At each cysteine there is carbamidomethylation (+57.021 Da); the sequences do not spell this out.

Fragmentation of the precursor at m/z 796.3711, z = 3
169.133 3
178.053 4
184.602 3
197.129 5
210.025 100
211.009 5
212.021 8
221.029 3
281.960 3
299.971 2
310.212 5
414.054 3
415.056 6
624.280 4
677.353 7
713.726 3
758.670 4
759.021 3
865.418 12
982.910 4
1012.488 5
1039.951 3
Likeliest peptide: IPVIFCCENNQFGMGTSKER
ID confidence: 90%
Other contenders: none
Calculated monoisotopic mass: 2386.0868 Da | Precursor mass error: +2.0 ppm | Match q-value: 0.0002 | Measured neutral mass: 2386.091 Da | Order taken from the database: P2-V3, F5-Q11, G13-M14, G15-R20
Peak annotations:
b3: 310.212
y6: 677.353
y19^3+: 758.670
y8: 865.418
y16^2+: 982.910
y9: 1012.488

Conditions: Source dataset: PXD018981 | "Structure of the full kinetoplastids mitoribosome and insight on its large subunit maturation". Species in the dataset: Leishmania tarentolae and Trypanosoma cruzi cruzi. Digest: trypsin. The mass spectrometer used for acquisition was Q Exactive.